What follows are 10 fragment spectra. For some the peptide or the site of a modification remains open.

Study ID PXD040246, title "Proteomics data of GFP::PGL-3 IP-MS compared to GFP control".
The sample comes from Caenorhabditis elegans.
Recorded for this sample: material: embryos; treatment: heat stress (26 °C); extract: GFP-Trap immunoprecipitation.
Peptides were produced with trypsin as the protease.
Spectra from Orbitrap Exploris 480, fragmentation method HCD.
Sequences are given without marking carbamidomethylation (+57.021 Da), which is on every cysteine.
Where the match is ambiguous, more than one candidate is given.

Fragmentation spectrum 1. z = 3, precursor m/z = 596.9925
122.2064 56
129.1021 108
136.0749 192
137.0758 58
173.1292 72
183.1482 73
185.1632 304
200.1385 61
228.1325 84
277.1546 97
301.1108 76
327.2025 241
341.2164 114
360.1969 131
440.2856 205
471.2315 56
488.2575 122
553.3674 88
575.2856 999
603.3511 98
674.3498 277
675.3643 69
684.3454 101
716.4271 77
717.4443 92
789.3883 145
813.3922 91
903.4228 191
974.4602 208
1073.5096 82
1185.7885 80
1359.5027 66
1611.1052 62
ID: IVNLLYVANDVSQNAR - confident
Modifications: none | Mass error: +1.5 ppm | Bond coverage: 11 of 15 | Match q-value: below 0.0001 | Protein: CID domain-containing protein 1 (cids-1, P34281) | Precursor neutral mass: 1787.956 Da | Residues whose order the peaks leave open: I1-N3, N14-R16
Fragment ions: {"y3 +NAR": 360.1969, "y4 +Q": 488.2575, "y5 +S": 575.2856, "y6 +V": 674.3498, "y7 +D": 789.3883, "y8 +N": 903.4228, "y9 +A": 974.4602, "y10 +V": 1073.5096, "b3 +IVN": 327.2025, "b4 +L": 440.2856, "b5 +L": 553.3674, "b6 +Y": 716.4271, "y4-17": 471.2315, "a2": 185.1632, "internal NL-28": 200.1385, "internal NL": 228.1325, "internal LY": 277.1546, "internal AND": 301.1108, "internal NLL": 341.2164, "imm(Y)": 136.0749}

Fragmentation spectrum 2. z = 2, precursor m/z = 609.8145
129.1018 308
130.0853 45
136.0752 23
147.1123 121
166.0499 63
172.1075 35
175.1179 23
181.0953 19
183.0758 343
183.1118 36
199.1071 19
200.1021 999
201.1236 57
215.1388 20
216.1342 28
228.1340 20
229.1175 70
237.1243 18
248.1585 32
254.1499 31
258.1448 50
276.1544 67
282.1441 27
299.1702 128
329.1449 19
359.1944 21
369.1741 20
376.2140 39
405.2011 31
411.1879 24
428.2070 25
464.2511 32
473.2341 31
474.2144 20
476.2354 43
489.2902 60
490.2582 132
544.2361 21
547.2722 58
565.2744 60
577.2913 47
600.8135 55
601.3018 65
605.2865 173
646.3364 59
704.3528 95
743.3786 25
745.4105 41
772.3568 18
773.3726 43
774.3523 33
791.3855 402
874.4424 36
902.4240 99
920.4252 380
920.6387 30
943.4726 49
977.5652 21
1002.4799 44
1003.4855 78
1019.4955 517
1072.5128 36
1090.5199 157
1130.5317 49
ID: KSEEVVAAEEK - confident
Modifications: none | Mass error: +0.4 ppm | Bond coverage: 10 of 10 | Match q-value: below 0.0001 | Protein: AT hook Transcription Factor family (attf-2, O17406) | Precursor neutral mass: 1217.614 Da | Residues whose order the peaks leave open: none
Fragment ions: {"y1 +K": 147.1123, "y2 +E": 276.1544, "y3 +E": 405.2011, "y4 +A": 476.2354, "y5 +A": 547.2722, "y6 +V": 646.3364, "y7 +V": 745.4105, "y8 +E": 874.4424, "y9 +E": 1003.4855, "y10 +S": 1090.5199, "b2 +KS": 216.1342, "b4 +EE": 474.2144, "b7 +VVA": 743.3786, "b9 +AE": 943.4726, "b10 +E": 1072.5128, "y1-18": 129.1018, "y1-17": 130.0853, "y2-18": 258.1448, "b2-17": 199.1071, "precursor-18^2": 600.8135, "precursor-17^2": 601.3018}

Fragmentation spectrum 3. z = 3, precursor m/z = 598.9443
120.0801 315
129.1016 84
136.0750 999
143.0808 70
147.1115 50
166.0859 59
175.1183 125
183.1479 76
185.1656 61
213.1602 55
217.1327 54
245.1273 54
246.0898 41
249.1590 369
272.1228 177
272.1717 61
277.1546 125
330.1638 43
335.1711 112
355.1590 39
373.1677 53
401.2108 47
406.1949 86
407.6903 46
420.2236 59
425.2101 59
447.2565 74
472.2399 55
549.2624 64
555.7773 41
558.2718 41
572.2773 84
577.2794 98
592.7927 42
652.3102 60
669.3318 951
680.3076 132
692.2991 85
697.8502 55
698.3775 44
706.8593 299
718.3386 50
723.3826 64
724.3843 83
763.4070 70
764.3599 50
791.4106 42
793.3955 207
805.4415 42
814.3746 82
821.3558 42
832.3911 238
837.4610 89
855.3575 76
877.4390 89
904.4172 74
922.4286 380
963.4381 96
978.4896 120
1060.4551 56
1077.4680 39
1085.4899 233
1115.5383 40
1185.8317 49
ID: AATEVVM(+15.99)NMYPFYSR - confident
Modifications: oxidation on M7 | Mass error: -0.3 ppm | Bond coverage: 10 of 14 | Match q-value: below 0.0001 | Protein: DNA replication licensing factor MCM2 (mcm-2, Q9XXI9) | Precursor neutral mass: 1793.811 Da | Residues whose order the peaks leave open: T3-E4, V6-M7, Y13-S14
Fragment ions: {"y1 +R": 175.1183, "y3 +YS": 425.2101, "y4 +F": 572.2773, "y5 +P": 669.3318, "y5^2": 335.1711, "y8 +NMY": 1077.4680, "b2 +AA": 143.0808, "b4 +TE": 373.1677, "b5 +V": 472.2399, "b7 +VM(+15.99)": 718.3386, "b8 +N": 832.3911, "b9 +M": 963.4381, "y2-17": 245.1273, "y5-17": 652.3102, "y6-18^2": 407.6903, "y8-17": 1060.4551, "b4-18": 355.1590, "b8-18": 814.3746, "internal NM": 246.0898, "internal TEV": 330.1638, "imm(F)": 120.0801, "imm(Y)": 136.0750}

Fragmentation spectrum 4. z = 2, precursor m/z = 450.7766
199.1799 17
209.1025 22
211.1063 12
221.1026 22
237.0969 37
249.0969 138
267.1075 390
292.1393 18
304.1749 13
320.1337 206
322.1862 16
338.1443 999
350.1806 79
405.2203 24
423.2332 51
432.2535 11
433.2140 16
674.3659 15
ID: LLEVIADK - possible
Precursor neutral mass: 899.539 Da
Fragment ions: {"y6": 674.3659, "a2": 199.1799}

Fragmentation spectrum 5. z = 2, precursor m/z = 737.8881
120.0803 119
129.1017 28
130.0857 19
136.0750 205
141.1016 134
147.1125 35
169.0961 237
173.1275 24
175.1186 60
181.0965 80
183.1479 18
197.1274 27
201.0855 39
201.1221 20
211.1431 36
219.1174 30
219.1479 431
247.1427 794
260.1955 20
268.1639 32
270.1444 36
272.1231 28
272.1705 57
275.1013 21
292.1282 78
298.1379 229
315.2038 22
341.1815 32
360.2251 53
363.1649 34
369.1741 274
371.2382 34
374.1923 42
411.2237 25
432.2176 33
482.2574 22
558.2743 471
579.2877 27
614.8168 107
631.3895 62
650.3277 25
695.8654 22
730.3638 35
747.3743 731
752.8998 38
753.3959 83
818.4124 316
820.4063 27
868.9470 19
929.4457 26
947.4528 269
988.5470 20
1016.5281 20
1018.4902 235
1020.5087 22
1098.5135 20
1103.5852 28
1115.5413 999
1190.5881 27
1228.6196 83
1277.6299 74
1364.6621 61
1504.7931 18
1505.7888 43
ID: VFLPAEAPAFGAER - confident
Modifications: none | Mass error: +0.0 ppm | Bond coverage: 10 of 13 | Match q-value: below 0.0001 | Protein: Regulator of chromosome condensation (ran-3, Q18211) | Precursor neutral mass: 1473.762 Da | Residues whose order the peaks leave open: V1-F2, G11-E13
Fragment ions: {"y1 +R": 175.1186, "y4 +GAE": 432.2176, "y5 +F": 579.2877, "y6 +A": 650.3277, "y7 +P": 747.3743, "y7^2": 374.1923, "y8 +A": 818.4124, "y9 +E": 947.4528, "y10 +A": 1018.4902, "y11 +P": 1115.5413, "y11^2": 558.2743, "y12 +L": 1228.6196, "y12^2": 614.8168, "b2 +VF": 247.1427, "b3 +L": 360.2251, "y9-18": 929.4457, "y11-17": 1098.5135, "a2": 219.1479, "internal PA-28": 141.1016, "internal PA": 169.0961, "internal LP-28": 183.1479, "internal AE": 201.0855, "internal LP": 211.1431, "internal AEA": 272.1231, "internal PAE": 298.1379, "internal PAEA": 369.1741, "internal LPAE": 411.2237, "imm(F)": 120.0803}

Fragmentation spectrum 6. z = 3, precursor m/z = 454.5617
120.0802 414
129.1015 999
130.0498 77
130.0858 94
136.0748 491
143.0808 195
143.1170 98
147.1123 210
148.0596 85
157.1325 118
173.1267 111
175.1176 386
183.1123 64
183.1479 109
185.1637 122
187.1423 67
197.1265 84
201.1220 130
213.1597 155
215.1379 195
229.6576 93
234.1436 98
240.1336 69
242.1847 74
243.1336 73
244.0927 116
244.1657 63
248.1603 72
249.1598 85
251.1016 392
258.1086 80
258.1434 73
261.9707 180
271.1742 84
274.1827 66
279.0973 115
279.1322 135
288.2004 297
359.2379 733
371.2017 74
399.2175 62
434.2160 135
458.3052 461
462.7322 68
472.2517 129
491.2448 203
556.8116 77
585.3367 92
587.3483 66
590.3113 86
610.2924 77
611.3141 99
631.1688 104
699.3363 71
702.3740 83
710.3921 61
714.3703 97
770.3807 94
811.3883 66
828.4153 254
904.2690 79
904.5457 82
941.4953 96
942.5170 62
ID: AADYLNELTHSK - confident
Modifications: none | Mass error: +0.7 ppm | Bond coverage: 10 of 11 | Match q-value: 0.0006 | Protein: E3 ubiquitin-protein ligase UBR7 (CELE_Y48G10A.2, Q9U284) | Precursor neutral mass: 1360.663 Da | Residues whose order the peaks leave open: none
Fragment ions: {"y1 +K": 147.1123, "y2 +S": 234.1436, "y3 +H": 371.2017, "y4 +T": 472.2517, "y5 +L": 585.3367, "y6 +E": 714.3703, "y7 +N": 828.4153, "y8 +L": 941.4953, "y10^2 +DY": 610.2924, "b2 +AA": 143.0808, "b3 +D": 258.1086, "y1-18": 129.1015, "y1-17": 130.0858, "y7-17": 811.3883, "y8-17^2": 462.7322, "imm(Y)": 136.0748}

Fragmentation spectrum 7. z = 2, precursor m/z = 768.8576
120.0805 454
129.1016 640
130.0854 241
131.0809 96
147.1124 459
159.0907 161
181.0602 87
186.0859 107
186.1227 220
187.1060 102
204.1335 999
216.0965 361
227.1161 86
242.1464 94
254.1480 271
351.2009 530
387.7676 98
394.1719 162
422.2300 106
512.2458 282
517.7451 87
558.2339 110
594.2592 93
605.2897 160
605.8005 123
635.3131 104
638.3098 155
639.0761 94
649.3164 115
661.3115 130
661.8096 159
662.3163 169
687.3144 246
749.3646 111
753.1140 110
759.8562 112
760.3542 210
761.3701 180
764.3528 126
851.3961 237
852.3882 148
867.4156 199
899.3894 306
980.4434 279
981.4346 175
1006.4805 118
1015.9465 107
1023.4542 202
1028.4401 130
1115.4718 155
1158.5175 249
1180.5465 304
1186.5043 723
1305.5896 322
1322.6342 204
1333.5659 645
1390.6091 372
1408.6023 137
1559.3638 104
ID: SQWERPDESAFGK - confident
Modifications: none | Mass error: +0.1 ppm | Bond coverage: 9 of 12 | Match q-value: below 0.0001 | Protein: Peptidyl-prolyl cis-trans isomerase (pinn-1, Q9N492) | Precursor neutral mass: 1535.701 Da | Residues whose order the peaks leave open: S1-Q2, W3-E4, P6-D7
Fragment ions: {"y1 +K": 147.1124, "y2 +G": 204.1335, "y3 +F": 351.2009, "y4 +A": 422.2300, "y6 +ES": 638.3098, "y9 +RPD": 1006.4805, "y11^2 +WE": 661.3115, "b2 +SQ": 216.0965, "b5 +WER": 687.3144, "b7 +PD": 899.3894, "b8 +E": 1028.4401, "b9 +S": 1115.4718, "b9^2": 558.2339, "b10 +A": 1186.5043, "b11 +F": 1333.5659, "b12 +G": 1390.6091, "y1-18": 129.1016, "y1-17": 130.0854, "y2-18": 186.1227, "y2-17": 187.1060, "a10": 1158.5175, "precursor-18^2": 759.8562, "precursor-17^2": 760.3542, "imm(F)": 120.0805, "imm(W)": 159.0907, "y11^2 M+1": 661.8096, "y11^2 M+2": 662.3163}

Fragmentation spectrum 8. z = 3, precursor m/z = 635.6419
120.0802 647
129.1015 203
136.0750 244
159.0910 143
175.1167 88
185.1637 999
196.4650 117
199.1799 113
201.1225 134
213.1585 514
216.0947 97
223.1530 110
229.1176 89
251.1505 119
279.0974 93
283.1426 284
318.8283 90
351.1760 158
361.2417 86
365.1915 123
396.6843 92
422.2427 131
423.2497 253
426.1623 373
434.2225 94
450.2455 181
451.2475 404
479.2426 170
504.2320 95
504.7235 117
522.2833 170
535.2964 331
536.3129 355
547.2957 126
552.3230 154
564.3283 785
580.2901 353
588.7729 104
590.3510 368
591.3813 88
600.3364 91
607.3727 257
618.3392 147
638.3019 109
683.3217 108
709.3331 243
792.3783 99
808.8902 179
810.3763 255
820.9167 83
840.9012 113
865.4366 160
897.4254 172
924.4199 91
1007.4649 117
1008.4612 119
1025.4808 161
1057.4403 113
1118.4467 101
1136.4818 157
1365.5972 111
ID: LVFYDLETNTETGSTSK - probable
Modifications: none | Mass error: -0.6 ppm | Bond coverage: 6 of 16 | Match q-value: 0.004 | Protein: Uncharacterized protein C45G9.5 (C45G9.5, Q09278) | Precursor neutral mass: 1903.904 Da | Residues whose order the peaks leave open: L1-V2, F3-T8, G13-K17
Fragment ions: {"y5": 479.2426, "y6 +T": 580.2901, "y7 +E": 709.3331, "y8 +T": 810.3763, "y9 +N": 924.4199, "b2 +LV": 213.1585, "y1-18": 129.1015, "y3-18^2": 159.0910, "y8-18^2": 396.6843, "y10-18": 1007.4649, "y10-18^2": 504.2320, "y10-17^2": 504.7235, "y13-17": 1365.5972, "a2": 185.1637, "internal FYD": 426.1623, "imm(F)": 120.0802, "imm(Y)": 136.0750, "y10-18 M+1": 1008.4612}

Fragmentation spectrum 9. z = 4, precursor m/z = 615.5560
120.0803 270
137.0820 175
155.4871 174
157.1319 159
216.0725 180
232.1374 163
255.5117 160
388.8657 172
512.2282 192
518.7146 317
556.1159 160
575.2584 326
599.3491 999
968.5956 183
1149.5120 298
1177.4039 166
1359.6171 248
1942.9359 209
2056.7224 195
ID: HRDMDYAFLPIDADSIPEVVR - possible
Precursor neutral mass: 2458.195 Da
Fragment ions: {"y5": 599.3491, "b8^2": 518.7146, "b9 +L": 1149.5120, "b9^2": 575.2584, "imm(F)": 120.0803}

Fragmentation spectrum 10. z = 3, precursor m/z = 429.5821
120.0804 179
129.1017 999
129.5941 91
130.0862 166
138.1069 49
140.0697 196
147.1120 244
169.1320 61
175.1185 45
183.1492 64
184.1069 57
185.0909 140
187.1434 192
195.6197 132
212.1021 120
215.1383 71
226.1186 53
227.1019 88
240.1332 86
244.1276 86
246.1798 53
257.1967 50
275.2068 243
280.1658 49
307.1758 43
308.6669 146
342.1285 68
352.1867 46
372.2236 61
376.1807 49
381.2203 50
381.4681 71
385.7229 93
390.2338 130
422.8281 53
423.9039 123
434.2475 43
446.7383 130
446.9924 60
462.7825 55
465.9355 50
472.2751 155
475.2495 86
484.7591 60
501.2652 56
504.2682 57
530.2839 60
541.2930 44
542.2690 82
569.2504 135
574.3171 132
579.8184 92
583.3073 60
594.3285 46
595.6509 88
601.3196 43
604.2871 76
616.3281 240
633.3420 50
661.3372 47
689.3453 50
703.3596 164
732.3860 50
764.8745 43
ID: KVDIVKDDNLK - probable
Modifications: none | Mass error: +0.2 ppm | Bond coverage: 5 of 10 | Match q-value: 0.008 | Protein: Lon protease homolog, mitochondrial (lonp-1, O44952) | Precursor neutral mass: 1285.724 Da | Residues whose order the peaks leave open: D3-V5, D7-L10
Fragment ions: {"y1 +K": 147.1120, "y5": 604.2871, "y6 +K": 732.3860, "y9^2 +DIV": 530.2839, "y10^2 +V": 579.8184, "y1-18": 129.1017, "y1-17": 130.0862, "precursor-17^3": 423.9039}